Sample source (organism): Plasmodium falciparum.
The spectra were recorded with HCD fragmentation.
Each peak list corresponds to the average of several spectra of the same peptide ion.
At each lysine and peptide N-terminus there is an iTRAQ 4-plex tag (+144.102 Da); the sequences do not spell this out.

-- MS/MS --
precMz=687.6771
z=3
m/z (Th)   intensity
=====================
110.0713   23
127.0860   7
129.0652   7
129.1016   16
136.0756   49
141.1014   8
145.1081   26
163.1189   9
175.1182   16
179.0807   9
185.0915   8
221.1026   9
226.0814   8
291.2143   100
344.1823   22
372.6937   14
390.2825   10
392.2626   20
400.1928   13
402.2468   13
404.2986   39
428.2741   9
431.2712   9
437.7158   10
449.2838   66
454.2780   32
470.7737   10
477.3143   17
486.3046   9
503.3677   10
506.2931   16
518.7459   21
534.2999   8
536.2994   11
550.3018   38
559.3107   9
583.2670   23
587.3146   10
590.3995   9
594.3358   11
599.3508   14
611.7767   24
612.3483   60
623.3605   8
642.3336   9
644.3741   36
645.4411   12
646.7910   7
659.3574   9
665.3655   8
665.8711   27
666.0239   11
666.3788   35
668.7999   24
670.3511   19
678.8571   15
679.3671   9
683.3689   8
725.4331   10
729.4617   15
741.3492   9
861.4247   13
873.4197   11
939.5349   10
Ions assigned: y(1) (291.2143), y(2) (392.2626), y(3) (449.2838), y(4) (612.3483), y(5) (725.4331), b(3) (550.3018), b(4)++ (344.1823), b(5)++ (372.6937), b(6) (873.4197), b(7)++ (518.7459), b(8)++ (583.2670), b(9)++ (611.7767), b(10)++ (668.7999), y(3)-H2O (431.2712), y(4)-H2O (594.3358), Imm-H (110.0713), Imm-Y (136.0756), intact tag (145.1081)
Proposed peptides:
  YLEHGEYEGNLYGTK [0.99]
Molecular formula: C88[13C]6H137N21[15N]2O29; Calculated monoisotopic mass: 2060.0095 Da; Matched intensity: 47%; Bond coverage: 12 of 14; Residues the ladder does not order: Y1-E3